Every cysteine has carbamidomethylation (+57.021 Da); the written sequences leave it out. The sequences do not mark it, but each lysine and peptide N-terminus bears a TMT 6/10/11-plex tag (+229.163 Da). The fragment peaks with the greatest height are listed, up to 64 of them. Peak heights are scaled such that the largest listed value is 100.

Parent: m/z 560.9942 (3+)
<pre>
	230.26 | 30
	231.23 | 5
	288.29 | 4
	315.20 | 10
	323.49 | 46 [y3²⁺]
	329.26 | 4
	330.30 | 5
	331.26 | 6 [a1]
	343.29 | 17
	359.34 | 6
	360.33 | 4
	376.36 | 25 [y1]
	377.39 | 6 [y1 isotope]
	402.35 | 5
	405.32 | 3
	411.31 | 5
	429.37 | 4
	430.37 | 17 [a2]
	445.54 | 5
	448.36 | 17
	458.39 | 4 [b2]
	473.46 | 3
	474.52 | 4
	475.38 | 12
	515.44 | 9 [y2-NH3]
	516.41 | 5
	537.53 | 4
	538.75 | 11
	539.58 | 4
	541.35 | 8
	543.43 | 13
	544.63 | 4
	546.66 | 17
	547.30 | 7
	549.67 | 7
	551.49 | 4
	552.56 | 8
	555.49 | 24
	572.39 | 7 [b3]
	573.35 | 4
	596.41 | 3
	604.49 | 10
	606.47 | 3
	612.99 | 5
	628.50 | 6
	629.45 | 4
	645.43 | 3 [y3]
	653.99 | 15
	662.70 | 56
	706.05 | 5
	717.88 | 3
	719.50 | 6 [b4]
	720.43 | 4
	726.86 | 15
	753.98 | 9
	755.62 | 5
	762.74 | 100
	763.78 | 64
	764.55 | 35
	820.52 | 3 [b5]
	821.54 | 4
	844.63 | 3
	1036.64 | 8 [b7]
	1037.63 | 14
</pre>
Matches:
  EVNFTSELRK: 0.98
Elemental formula: C69[13C]8H127N17[15N]2O22; Precursor error: -0.3 ppm; Explained intensity: 18%; Taxon: Homo sapiens; Residues whose order the peaks leave open: E1-V2, S6-E7, L8-R9

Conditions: The sample is from Homo sapiens. The sample: run type: fraction series; strain: Jurkat; material: cells; health: T-cell acute lymphoblastic leukemia cell line; time: 4 hours; tmt channels: vehicle (DMSO) x3, ALV1 1 µM, ALV2 1 µM; fraction: 13. Proteins were digested with trypsin. The instrument was Orbitrap Fusion Lumos, and the fragmentation method was CID. Fragments were measured at unit resolution, so match them within 0.5 m/z.